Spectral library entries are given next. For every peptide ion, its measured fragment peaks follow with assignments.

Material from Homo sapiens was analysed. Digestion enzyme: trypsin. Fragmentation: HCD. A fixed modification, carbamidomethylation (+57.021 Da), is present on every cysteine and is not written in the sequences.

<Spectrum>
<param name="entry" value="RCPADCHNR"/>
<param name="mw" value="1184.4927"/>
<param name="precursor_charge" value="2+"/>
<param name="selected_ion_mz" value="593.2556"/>
<mz>584.741 586.251 600.256 869.368 355.069 175.119 408.208 1029.396 157.109 272.116 1011.391 576.230 234.145 110.072 583.229 321.176 584.249 547.749 300.112 112.087 285.010 563.735 571.792 516.270 317.139 574.320 563.237 129.102 185.129 515.204 239.095 760.280 506.198 435.181 569.229 554.721 449.176 1126.448 299.062 157.134 115.087 897.342 147.113 140.082 258.091 428.214 1028.409 528.275 514.709 230.096 390.197 113.071 426.223 485.228 298.097 1013.373 502.257 341.182 852.339 158.092 272.162 521.292 133.043 588.249</mz>
<intensity>100 89 88 42 40 34 27 25 23 22 18 17 17 17 15 14 14 14 13 12 12 12 11 11 10 10 10 10 10 10 9 9 9 8 8 7 7 7 7 6 6 6 6 6 6 6 5 5 5 5 5 5 4 4 4 4 4 4 4 4 3 3 3 3</intensity>
<ann>"p-NH3++" "y4" "b5" "y7" "" "y1" "y3-H2O" "y8" "y1-H2O" "" "b8" "" "" "Imm-H" "b5-NH3" "" "p-H2O++" "" "b2-NH3" "Imm-R-NH3" "" "" "" "" "b2" "" "" "" "" "y8++" "" "b6" "b8++" "" "y4-NH3" "" "b7++" "" "" "" "" "b7" "" "" "int CP" "" "" "" "" "int CP-CO" "" "" "y3" "b4" "int CH" "" "" "" "y7-NH3" "y1-NH3" "" "" "Imm-C(cam)" ""</ann>
</Spectrum>
Certainty: 99%

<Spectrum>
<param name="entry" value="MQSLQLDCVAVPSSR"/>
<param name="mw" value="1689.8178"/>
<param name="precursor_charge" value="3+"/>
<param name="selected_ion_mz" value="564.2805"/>
<mz>446.236 616.342 545.305 133.043 260.107 120.081 223.621 720.045 715.411 588.281 133.128 129.103 201.123 143.118 104.053 701.369 875.435 885.408 175.119 429.210 229.119 137.117 347.138 816.384 136.076 234.145 976.419 460.220 443.211 627.854 963.003 349.184 110.072 171.113 702.358 101.072 232.111 442.212 298.139 329.182 147.113 276.065 157.134 673.377 627.347 681.849 102.055 477.251 990.460 133.061 428.226 894.508 197.129 329.128 242.150 311.171 959.408 185.129 199.181 886.399 723.908 187.144 116.017 701.036</mz>
<intensity>100 83 33 18 17 17 17 16 16 15 14 14 13 13 13 11 10 10 10 9 9 8 7 7 7 7 7 6 6 6 6 6 6 6 6 6 5 5 5 5 5 5 5 5 5 4 4 4 4 4 4 4 4 4 4 4 4 4 3 3 3 2 2 2</intensity>
<ann>"y4" "y6" "y5" "Imm-C(cam)" "b2" "" "y4++" "" "y7" "b5" "" "" "int SL" "int VA-CO" "Imm-M" "b6" "y8" "" "y1" "y4-NH3" "int LD" "" "b3" "b7" "" "" "b8" "b4" "" "" "" "y3" "" "int VA" "" "Imm-Q" "a2" "b4-H2O" "" "int QSL" "" "int DC" "" "" "" "" "" "" "y9" "" "y4-H2O" "" "int VP" "b3-H2O" "int LQ" "int QSL-H2O" "b8-NH3" "" "" "" "" "" "" ""</ann>
</Spectrum>
Certainty: 99%

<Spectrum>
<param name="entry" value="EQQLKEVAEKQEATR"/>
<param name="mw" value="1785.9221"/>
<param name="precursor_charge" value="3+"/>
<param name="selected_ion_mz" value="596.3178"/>
<mz>745.431 590.646 590.311 604.303 129.102 157.134 476.245 1007.433 644.845 388.181 584.972 368.155 289.095 147.076 240.098 584.634 129.066 301.096 701.386 804.432 757.402 185.128 756.903 102.055 520.318 765.414 101.071 133.043 347.204 756.396 366.704 175.119 516.278 932.471 873.486 258.108 965.388 178.064 587.778 181.139 130.050 584.310 238.169 508.757 131.081 587.276 137.117 547.623 580.797 466.742 732.401 447.165 861.439 240.135 878.393 739.399 241.081 336.132 226.119 838.447 942.440 1201.182 229.119 586.286</mz>
<intensity>100 78 57 41 38 34 27 26 24 24 23 19 19 19 18 18 17 17 17 15 15 15 14 14 14 13 13 13 13 12 12 12 12 11 11 10 10 10 6 6 6 6 6 5 5 5 5 5 5 5 5 5 4 4 4 4 4 4 4 4 4 4 4 4</intensity>
<ann>"" "p-H2O+++ M+1" "p-H2O+++" "y5" "" "" "y4" "" "y11++" "" "" "b3-H2O" "" "" "b2-H2O" "" "" "" "y12++" "" "y13-NH3++ M+1" "" "y13-NH3++" "a1" "" "y13++" "Imm-Q" "" "y3" "b6" "y6++" "y1" "y9++" "y8" "" "b2" "" "" "" "" "" "" "" "" "" "y5-NH3" "" "" "y10++" "y8++" "y6" "" "y7" "" "" "" "b2-NH3" "" "" "" "" "" "int EV" "y5-H2O"</ann>
</Spectrum>
Certainty: 99%

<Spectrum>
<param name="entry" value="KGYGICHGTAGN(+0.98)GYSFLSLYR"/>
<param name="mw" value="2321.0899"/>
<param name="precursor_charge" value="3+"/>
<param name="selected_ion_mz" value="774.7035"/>
<mz>129.102 125.308 136.075 125.286 1105.563 885.482 120.081 125.277 110.072 1277.614 538.297 125.296 125.271 125.265 175.119 651.380 2004.715 501.142 798.448 125.257 1348.645 125.246 125.319 1369.033 478.723 437.206 394.696 1220.594 125.238 125.251 1098.504 125.302 125.313 169.086 816.378 753.826 114.826 1788.080 125.326 679.324 125.227 415.194 451.265 413.212 137.116 411.197 159.091 304.142 173.128 1081.731 125.231 609.272 399.198 171.112 488.232 125.336 387.199 1048.537 523.249 135.108 551.760 325.163 501.320 114.151</mz>
<intensity>100 97 94 87 80 80 64 56 53 53 51 49 47 45 41 40 37 36 32 31 30 28 28 27 25 23 23 23 23 22 22 21 21 21 19 13 13 13 12 12 12 12 12 12 11 11 11 11 11 11 11 10 10 10 10 10 10 10 10 10 9 9 9 9</intensity>
<ann>"" "" "Imm-Y" "" "y9" "y7" "Imm-F" "" "Imm-H" "y11" "y4" "" "" "" "y1" "y5" "" "" "y6" "" "y12" "" "" "" "b9-H2O++" "b8++" "" "y10" "" "" "" "" "" "" "b7" "b15-H2O++" "" "" "" "b6" "" "" "y3" "" "" "" "" "" "" "" "" "b12++" "" "int GI" "" "" "" "y8" "b10++" "" "b11++" "" "" ""</ann>
</Spectrum>
Certainty: 99%

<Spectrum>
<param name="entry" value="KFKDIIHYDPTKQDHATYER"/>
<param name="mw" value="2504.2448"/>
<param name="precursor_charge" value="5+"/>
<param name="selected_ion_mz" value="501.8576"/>
<mz>129.102 777.464 225.098 449.221 569.799 580.808 110.072 568.272 572.295 791.409 445.575 136.076 639.311 443.218 175.119 185.165 474.755 467.226 120.081 574.279 673.327 587.604 624.803 498.655 619.334 498.453 416.157 621.377 561.301 696.375 457.765 458.261 484.262 498.854 483.764 213.160 508.291 197.105 208.072 595.295 667.862 359.239 790.405 214.118 282.119 388.689 381.188 169.134 660.367 595.049 595.543 643.334 499.055 776.365 171.113 673.698 494.851 622.373 885.449 201.123 1032.513 137.117 441.764 354.178</mz>
<intensity>100 97 91 77 62 59 57 53 36 35 34 33 33 30 28 28 27 27 26 26 26 24 23 22 22 20 19 19 19 18 17 16 16 16 15 15 15 14 14 14 14 14 14 14 13 13 13 13 13 12 12 12 11 11 11 11 11 11 10 10 10 10 10 10</intensity>
<ann>"" "" "" "y11+++" "" "b9++" "Imm-H" "y4" "b9-NH3++" "" "" "Imm-Y" "y5" "" "y1" "" "" "y3" "Imm-F" "y9++" "y11++" "y14+++" "y10++" "p-NH3^5 M+1" "" "p-NH3^5" "int HYD" "" "" "" "" "" "" "p-NH3^5 M+2" "" "" "" "" "" "" "" "" "" "" "" "y6++" "" "" "" "" "" "" "p-NH3^5 M+3" "y6" "" "" "" "" "" "" "" "" "b7++" ""</ann>
</Spectrum>
Certainty: 99%